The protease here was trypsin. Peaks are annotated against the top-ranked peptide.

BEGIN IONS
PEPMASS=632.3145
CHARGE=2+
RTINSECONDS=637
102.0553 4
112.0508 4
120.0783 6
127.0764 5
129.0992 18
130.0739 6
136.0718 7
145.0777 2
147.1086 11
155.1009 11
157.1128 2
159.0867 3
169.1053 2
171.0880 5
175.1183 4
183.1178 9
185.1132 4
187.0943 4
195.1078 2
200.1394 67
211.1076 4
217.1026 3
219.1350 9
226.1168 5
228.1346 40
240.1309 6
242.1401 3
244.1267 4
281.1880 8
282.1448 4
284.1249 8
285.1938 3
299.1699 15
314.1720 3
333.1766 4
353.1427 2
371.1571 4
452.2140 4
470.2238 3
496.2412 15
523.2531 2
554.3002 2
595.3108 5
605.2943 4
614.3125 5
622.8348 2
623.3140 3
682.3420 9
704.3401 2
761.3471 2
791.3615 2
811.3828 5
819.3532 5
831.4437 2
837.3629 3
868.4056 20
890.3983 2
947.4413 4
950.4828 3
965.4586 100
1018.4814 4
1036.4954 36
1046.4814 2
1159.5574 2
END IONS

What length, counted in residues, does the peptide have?
Number of residues: 12.

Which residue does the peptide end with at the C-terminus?
Lysine, K.

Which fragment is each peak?
y3 = 333.18 | y4 = 496.24 | y5 = 595.31 | y6 = 682.34 | y7 = 811.38 | y8 = 868.41 | y9 = 965.46 | y10 = 1036.50 | b2 = 228.13 | b3 = 299.17 | y9-H2O = 947.44 | y10-H2O = 1018.48 | b2-NH3 = 211.11 | b3-NH3 = 282.14 | a2 = 200.14 | precursor-H2O(2+) = 623.31 | int(APG) = 226.12 | int(PGE) = 284.12 | int(PGES) = 371.16 | int(PGESV) = 470.22 | immonium E = 102.06

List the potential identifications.
1. NIAPGESVYGEK	0.99